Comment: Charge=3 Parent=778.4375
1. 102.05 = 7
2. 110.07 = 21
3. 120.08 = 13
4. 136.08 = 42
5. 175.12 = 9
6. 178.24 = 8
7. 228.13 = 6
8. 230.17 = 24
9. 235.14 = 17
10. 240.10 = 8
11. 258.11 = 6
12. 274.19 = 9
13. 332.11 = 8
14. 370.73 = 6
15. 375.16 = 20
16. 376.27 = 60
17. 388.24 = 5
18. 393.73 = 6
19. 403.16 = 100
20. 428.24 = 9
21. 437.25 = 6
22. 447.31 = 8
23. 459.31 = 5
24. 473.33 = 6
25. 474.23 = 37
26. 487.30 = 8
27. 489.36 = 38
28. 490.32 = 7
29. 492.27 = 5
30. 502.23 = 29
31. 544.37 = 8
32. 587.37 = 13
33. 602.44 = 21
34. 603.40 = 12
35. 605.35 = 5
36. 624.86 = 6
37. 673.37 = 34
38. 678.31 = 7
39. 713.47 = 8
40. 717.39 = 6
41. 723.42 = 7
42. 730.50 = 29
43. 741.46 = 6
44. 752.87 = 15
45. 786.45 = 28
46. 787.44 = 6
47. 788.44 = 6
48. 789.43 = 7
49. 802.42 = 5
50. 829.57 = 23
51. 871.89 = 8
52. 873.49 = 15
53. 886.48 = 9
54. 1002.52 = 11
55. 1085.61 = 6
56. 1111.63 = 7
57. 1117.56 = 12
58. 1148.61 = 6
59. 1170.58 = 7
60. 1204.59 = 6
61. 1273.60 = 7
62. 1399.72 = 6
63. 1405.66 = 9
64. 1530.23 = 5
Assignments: y1 = 376.27, y2 = 489.36, y3 = 602.44, y4 = 730.50, y5 = 829.57, b2 = 388.24, b3 = 487.30, b5 = 673.37, b6 = 786.45, b7 = 873.49, b8 = 1002.52, b9 = 1117.56, b10 = 1204.59, b12 = 1405.66, y4-NH3 = 713.47, y14-H2O++ = 886.48, b11-H2O = 1273.60, a3 = 459.31, internal-AVG = 228.13, internal-SED = 332.11, imm E = 102.05, whole tag = 230.17
Peptide call: (+229.16)-SAVGELSEDSSNVVQLIK(+229.16), high
Molecular formula: C95[13C]8H175N23[15N]2O35 | Theoretical neutral mass: 2332.2892 Da | Precursor mass error: +0.7 ppm | Share of listed intensity explained: 41% | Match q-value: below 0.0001 | Stretches of unproven order: S1-A2, G4-E5, S11-N12

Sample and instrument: The sample is from Felis catus. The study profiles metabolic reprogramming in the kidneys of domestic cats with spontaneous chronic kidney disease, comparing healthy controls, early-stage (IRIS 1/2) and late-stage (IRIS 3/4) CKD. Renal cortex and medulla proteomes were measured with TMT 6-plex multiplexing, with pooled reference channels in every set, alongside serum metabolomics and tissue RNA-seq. Experimental condition: material: kidney cortex. Proteins were digested with trypsin. The mass spectrometer used for acquisition was Orbitrap Fusion Lumos.